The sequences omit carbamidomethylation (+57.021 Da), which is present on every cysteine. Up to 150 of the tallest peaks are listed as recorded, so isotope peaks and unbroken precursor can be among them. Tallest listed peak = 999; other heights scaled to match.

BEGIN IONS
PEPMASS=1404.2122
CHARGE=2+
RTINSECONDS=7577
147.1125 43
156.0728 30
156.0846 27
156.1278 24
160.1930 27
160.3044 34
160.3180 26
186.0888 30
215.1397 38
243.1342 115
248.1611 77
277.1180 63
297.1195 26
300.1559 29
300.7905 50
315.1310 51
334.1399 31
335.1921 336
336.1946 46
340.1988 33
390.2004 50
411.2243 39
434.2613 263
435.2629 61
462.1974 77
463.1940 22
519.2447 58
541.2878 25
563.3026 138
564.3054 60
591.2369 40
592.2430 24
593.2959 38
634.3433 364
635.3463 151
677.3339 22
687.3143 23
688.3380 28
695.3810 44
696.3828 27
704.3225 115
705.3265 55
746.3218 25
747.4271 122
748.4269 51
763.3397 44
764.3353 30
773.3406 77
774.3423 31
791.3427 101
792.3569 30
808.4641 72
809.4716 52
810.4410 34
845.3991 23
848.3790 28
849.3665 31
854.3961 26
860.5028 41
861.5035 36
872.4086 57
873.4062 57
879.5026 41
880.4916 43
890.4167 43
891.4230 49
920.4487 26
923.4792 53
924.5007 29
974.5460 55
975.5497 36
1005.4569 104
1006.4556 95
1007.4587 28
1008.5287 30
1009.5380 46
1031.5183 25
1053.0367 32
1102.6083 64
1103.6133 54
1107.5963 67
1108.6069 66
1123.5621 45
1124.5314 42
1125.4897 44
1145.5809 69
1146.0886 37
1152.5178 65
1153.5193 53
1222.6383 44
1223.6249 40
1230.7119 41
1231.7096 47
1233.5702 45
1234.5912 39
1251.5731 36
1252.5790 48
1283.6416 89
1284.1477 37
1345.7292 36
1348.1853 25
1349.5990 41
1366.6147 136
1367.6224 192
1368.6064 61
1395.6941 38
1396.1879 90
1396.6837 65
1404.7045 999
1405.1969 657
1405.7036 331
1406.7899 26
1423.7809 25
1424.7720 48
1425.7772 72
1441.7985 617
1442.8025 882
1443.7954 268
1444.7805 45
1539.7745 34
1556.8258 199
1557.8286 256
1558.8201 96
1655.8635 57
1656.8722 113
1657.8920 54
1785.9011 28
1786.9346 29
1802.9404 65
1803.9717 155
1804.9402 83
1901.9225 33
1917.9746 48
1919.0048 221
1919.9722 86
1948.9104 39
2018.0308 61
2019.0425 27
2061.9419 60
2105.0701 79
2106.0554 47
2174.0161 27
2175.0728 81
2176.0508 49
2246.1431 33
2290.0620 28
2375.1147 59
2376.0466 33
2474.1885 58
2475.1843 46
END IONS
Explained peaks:
147.1125  y1
248.1611  y2
335.1921  y3
434.2613  y4
563.3026  y5
634.3433  y6
747.4271  y7
860.5028  y8
974.5460  y9
1102.6083  y10
1230.7119  y11
1441.7985  y13
1556.8258  y14
1655.8635  y15
1802.9404  y16
1917.9746  y17
243.1342  b2
390.2004  b3
519.2447  b4
704.3225  b6
791.3427  b7
890.4167  b8
1005.4569  b9
1152.5178  b10
1251.5731  b11
1366.6147  b12
1423.7809  y13-H2O
1424.7720  y13-NH3
1539.7745  y14-NH3
1785.9011  y16-NH3
773.3406  b7-H2O
872.4086  b8-H2O
873.4062  b8-NH3
1233.5702  b11-H2O
1349.5990  b12-NH3
215.1397  a2
1124.5314  a10
1395.6941  parent-NH3²⁺
186.0888  internal GQ
277.1180  internal EF
297.1195  internal EGQ-H2O
300.1559  internal AEV
315.1310  internal EGQ
334.1399  internal FEG
340.1988  internal PNK
462.1974  internal FEGQ
695.3810  internal PNKQNL
336.1946  y3+i
435.2629  y4+i
564.3054  y5+i
635.3463  y6+i
696.3828  internal PNKQNL+i
705.3265  b6+i
748.4269  y7+i
774.3423  b7-H2O+i
861.5035  y8+i
891.4230  b8+i
975.5497  y9+i
1006.4556  b9+i
1007.4587  b9+2i
1103.6133  y10+i
1153.5193  b10+i
1231.7096  y11+i
1252.5790  b11+i
1367.6224  b12+i
1396.1879  parent-NH3²⁺+i
1396.6837  parent-NH3²⁺+2i
1425.7772  y13-NH3+i
1442.8025  y13+i
1443.7954  y13+2i
1557.8286  y14+i
1558.8201  y14+2i
1656.8722  y15+i
ID: IEFEGQSVDFVDPNKQNLIAEVSTK
Est. probability: 99%
Modified residues: none
Elemental formula: C124H195N31O43
Precursor error: +2.6 ppm
Matched intensity: 57%
Backbone bonds with an ion: 21 of 24
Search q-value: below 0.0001
Source protein: Carbamoyl-phosphate synthase [ammonia], mitochondrial (Cps1, P07756)
Taxon: Rattus norvegicus
Residues the ladder does not order: I1-E2, G5-Q6, P13-N14

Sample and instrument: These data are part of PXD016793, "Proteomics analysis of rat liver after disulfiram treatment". Source species: Rattus norvegicus. Recorded for this sample: strain: Sprague-Dawley; material: liver; treatment: none (standard diet alone); dose: 0 mg/kg body weight; medium: standard diet; time: 12 weeks. The protein sample was treated with trypsin for digestion. Instrument = Q Exactive; fragmentation = HCD.